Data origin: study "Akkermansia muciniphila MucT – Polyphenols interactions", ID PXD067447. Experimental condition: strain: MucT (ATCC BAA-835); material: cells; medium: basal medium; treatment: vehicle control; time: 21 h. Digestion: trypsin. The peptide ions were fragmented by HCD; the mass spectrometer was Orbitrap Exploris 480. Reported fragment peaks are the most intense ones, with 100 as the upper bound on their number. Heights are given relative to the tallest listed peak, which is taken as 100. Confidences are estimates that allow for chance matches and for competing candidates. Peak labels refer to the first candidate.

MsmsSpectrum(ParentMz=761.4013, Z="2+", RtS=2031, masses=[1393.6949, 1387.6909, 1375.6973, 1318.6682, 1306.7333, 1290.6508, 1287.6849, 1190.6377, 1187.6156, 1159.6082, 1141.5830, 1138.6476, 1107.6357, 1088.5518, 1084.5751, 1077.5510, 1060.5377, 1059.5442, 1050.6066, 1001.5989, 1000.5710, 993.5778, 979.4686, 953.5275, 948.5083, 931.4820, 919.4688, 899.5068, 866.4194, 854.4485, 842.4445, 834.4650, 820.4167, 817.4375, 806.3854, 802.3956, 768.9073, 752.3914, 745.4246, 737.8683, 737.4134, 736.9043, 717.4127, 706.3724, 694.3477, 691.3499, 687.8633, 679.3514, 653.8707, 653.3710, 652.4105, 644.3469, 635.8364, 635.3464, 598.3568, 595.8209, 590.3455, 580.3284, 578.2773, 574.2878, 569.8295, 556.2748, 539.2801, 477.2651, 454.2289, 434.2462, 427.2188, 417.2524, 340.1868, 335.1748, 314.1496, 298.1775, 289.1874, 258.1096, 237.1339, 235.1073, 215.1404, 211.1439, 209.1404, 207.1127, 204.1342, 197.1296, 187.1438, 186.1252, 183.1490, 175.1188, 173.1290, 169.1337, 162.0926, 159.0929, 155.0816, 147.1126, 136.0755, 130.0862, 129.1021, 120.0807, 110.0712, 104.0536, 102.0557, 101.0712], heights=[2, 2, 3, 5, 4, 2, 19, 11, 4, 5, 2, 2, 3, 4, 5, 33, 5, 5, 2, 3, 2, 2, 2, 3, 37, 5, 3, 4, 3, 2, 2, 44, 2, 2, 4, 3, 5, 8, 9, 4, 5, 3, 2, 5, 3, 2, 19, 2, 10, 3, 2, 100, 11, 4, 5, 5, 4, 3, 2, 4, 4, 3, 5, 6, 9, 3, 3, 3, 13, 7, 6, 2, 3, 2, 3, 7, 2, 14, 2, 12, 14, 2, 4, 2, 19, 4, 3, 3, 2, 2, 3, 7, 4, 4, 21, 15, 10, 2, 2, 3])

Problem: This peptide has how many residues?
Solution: It contains 13 residues.

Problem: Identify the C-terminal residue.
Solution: Lysine, K.

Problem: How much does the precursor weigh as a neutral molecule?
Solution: Multiplying (m/z − 1.00728) by 2 gives a neutral mass of 1520.788 Da.

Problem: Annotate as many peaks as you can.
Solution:
147.1126: y1 +K
204.1342: y2 +G
335.1748: y3 +M
434.2462: y4 +V
590.3455: y5 +R
737.4134: y6 +F
834.4650: y7 +P
948.5083: y8 +N
1077.5510: y9 +E
539.2801: y9 2+
1190.6377: y10 +L
595.8209: y10 2+
1287.6849: y11 +P
644.3469: y11 2+
687.8633: y12 2+ +S
235.1073: b2 +FS
574.2878: b5 +PLE
1088.5518: b9
1187.6156: b10 +V
1318.6682: b11 +M
129.1021: y1-H2O
130.0862: y1-NH3
186.1252: y2-H2O
817.4375: y7-NH3
931.4820: y8-NH3
1059.5442: y9-H2O
635.3464: y11-H2O 2+
635.8364: y11-NH3 2+
314.1496: b3-H2O
556.2748: b5-H2O
207.1127: a2
752.3914: prec-H2O 2+
183.1490: int(PL-CO)
211.1439: int(PL)
298.1775: int(SPL)
340.1868: int(PLE)
427.2188: int(SPLE)
454.2289: int(PLEN)
102.0557: immonium E
104.0536: immonium M
120.0807: immonium F

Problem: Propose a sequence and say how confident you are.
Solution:
#1 FSPLENPFRVMGK (99%)

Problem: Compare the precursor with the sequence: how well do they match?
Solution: Against the calculated m/z of 761.3978, the error is +4.6 ppm.

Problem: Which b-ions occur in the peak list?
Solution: b2, b5, b9, b10 and b11.

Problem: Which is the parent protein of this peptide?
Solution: Glutamyl aminopeptidase (Amuc_1103, B2UR44), residues 163 to 175.

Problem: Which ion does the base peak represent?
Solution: m/z 644.3469 is labelled y11 2+, which refers to the last 11 residues (PLENPFRVMGK), charge 2+.